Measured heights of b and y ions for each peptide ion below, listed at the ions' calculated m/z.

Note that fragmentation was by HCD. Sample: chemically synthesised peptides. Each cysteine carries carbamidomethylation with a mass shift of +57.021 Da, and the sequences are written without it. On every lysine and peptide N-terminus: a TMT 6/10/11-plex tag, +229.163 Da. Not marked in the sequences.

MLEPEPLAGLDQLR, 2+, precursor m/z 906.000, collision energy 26
361.211 = 25 [b1]
416.262 = 50 [y3]
474.295 = 25 [b2]
603.337 = 100 [b3]
829.433 = 25 [b5]
982.568 = 25 [y9]
1208.663 = 75 [y11]
1395.739 = 25 [b11]

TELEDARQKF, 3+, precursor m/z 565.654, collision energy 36
166.086 = 3 [y1]
331.218 = 4 [b1]
404.256 = 1 [y4^2]
439.774 = 100 [y5^2]
460.260 = 13 [b2]
497.288 = 4 [y6^2]
522.780 = 4 [b7^2]
523.344 = 8 [y2]
573.345 = 9 [b3]
618.351 = 4 [y8^2]
651.403 = 9 [y3]
682.872 = 3 [y9^2]
702.387 = 11 [b4]
817.414 = 58 [b5]
888.451 = 2 [b6]

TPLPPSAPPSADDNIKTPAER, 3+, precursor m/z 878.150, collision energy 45
175.119 = 35 [y1]
304.162 = 2 [y2]
331.218 = 83 [b1]
375.199 = 2 [y3]
428.271 = 9 [b2]
465.782 = 2 [y6^2]
472.251 = 30 [y4]
522.324 = 2 [y7^2]
541.355 = 100 [b3]
573.299 = 11 [y5]
579.346 = 14 [y8^2]
636.859 = 7 [y9^2]
638.407 = 3 [b4]
694.373 = 1 [y10^2]
729.891 = 1 [y11^2]
773.407 = 5 [y12^2]
821.934 = 13 [y13^2]
870.460 = 12 [y14^2]
893.529 = 5 [b7]
905.978 = 1 [y15^2]
930.557 = 9 [y6]
998.021 = 2 [y17^2]
1043.641 = 4 [y7]
1046.547 = 1 [y18^2]
1157.684 = 21 [y8]
1229.665 = 1 [b20^2]
1272.711 = 13 [y9]
1387.738 = 4 [y10]
1458.775 = 2 [y11]
1545.807 = 4 [y12]
1642.860 = 7 [y13]
1739.913 = 4 [y14]

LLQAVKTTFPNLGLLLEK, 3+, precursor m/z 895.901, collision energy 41
343.254 = 100 [b1]
376.276 = 85 [y1]
456.338 = 52 [b2]
505.318 = 54 [y2]
556.384 = 34 [b6^2]
584.397 = 57 [b3]
606.908 = 22 [b7^2]
618.402 = 57 [y3]
655.434 = 47 [b4]
657.431 = 41 [b8^2]
730.966 = 27 [b9^2]
731.486 = 41 [y4]
754.502 = 27 [b5]
779.492 = 4 [b10^2]
836.514 = 19 [b11^2]
844.570 = 9 [y5]
893.056 = 6 [b12^2]
901.592 = 25 [y6]
921.566 = 17 [b13^2]
1014.676 = 10 [y7]
1111.760 = 8 [b6]
1128.719 = 8 [y8]
1225.772 = 17 [y9]
1313.856 = 4 [b8]

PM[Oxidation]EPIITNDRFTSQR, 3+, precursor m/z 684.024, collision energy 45
175.119 = 100 [y1]
303.178 = 10 [y2]
327.223 = 2 [b1]
390.210 = 13 [y3]
397.717 = 36 [y6^2]
455.230 = 3 [y7^2]
474.258 = 12 [b2]
491.257 = 18 [y4]
512.252 = 6 [y8^2]
562.776 = 5 [y9^2]
603.301 = 39 [b3]
619.318 = 5 [y10^2]
638.326 = 42 [y5]
700.354 = 8 [b4]
724.386 = 35 [y12^2]
780.408 = 3 [b11^2]
788.908 = 4 [y13^2]
794.427 = 10 [y6]
813.438 = 10 [b5]
874.448 = 3 [b13^2]
909.454 = 3 [y7]
1256.639 = 3 [b9]
1412.740 = 3 [b10]

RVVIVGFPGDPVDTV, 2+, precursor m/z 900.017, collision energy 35
118.086 = 2 [y1]
219.134 = 8 [y2]
334.161 = 2 [y3]
386.271 = 7 [b1]
485.340 = 3 [b2]
500.829 = 21 [b7^2]
530.282 = 16 [y5]
549.355 = 4 [b8^2]
577.866 = 5 [b9^2]
584.408 = 7 [b3]
635.379 = 100 [b10^2]
683.906 = 7 [b11^2]
697.492 = 9 [b4]
733.440 = 3 [b12^2]
790.954 = 11 [b13^2]
796.561 = 9 [b5]
799.383 = 7 [y8]
853.582 = 13 [b6]
1000.651 = 20 [b7]
1154.725 = 3 [b9]
1269.752 = 25 [b10]

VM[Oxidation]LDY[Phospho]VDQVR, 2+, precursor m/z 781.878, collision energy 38
175.119 = 61 [y1]
274.187 = 14 [y2]
329.239 = 53 [b1]
402.246 = 100 [y3]
476.274 = 9 [b2]
517.273 = 9 [y4]
589.358 = 4 [b3]
616.341 = 4 [y5]
704.385 = 15 [b4]
859.371 = 31 [y6]
947.415 = 11 [b5]
974.398 = 10 [y7]
1046.483 = 4 [b6]
1087.482 = 13 [y8]
1161.510 = 7 [b7]

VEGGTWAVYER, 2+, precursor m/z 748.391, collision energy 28
175.119 = 100 [y1]
304.162 = 8 [y2]
329.239 = 71 [b1]
458.281 = 68 [b2]
467.225 = 17 [y3]
572.324 = 8 [b4]
673.372 = 24 [b5]
823.410 = 11 [y6]
859.451 = 31 [b6]
930.488 = 66 [b7]
1029.557 = 73 [b8]
1038.500 = 63 [y9]
1167.543 = 94 [y10]
1192.620 = 23 [b9]
1321.663 = 55 [b10]

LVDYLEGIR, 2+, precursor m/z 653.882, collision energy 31
175.119 = 36 [y1]
343.254 = 33 [b1]
345.224 = 63 [y3]
442.323 = 15 [b2]
474.267 = 3 [y4]
557.350 = 100 [b3]
587.351 = 3 [y5]
720.413 = 21 [b4]
750.414 = 93 [y6]
833.497 = 26 [b5]
865.441 = 17 [y7]
962.540 = 44 [b6]
964.510 = 33 [y8]
1019.561 = 31 [b7]
1132.645 = 15 [b8]

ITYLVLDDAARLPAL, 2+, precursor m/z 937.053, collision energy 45
132.102 = 3 [y1]
203.139 = 9 [y2]
300.192 = 54 [y3]
343.254 = 100 [b1]
413.276 = 9 [y4]
444.302 = 86 [b2]
569.377 = 6 [y5]
607.365 = 72 [b3]
640.414 = 5 [y6]
711.451 = 45 [y7]
720.449 = 66 [b4]
819.518 = 31 [b5]
826.478 = 23 [y8]
932.602 = 3 [b6]
941.505 = 4 [y9]
1047.629 = 3 [b7]
1054.589 = 3 [y10]
1153.658 = 4 [y11]
1162.656 = 5 [b8]
1233.693 = 1 [b9]
1429.805 = 2 [y13]
1530.853 = 1 [y14]

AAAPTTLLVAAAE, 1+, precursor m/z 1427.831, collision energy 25
301.207 = 3 [b1]
372.244 = 8 [b2]
443.282 = 32 [b3]
540.334 = 2 [b4]
641.382 = 7 [b5]
742.430 = 15 [b6]
855.514 = 43 [b7]
968.598 = 65 [b8]
985.556 = 8 [y10]
1056.594 = 3 [y11]
1067.666 = 100 [b9]
1138.703 = 68 [b10]
1209.740 = 61 [b11]
1280.778 = 40 [b12]

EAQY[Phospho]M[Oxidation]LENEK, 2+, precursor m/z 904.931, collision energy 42
359.213 = 100 [b1]
376.276 = 62 [y1]
430.250 = 58 [b2]
431.248 = 10 [y5^2]
505.318 = 20 [y2]
558.308 = 61 [b3]
619.361 = 28 [y3]
748.404 = 16 [y4]
801.338 = 21 [b4]
861.488 = 10 [y5]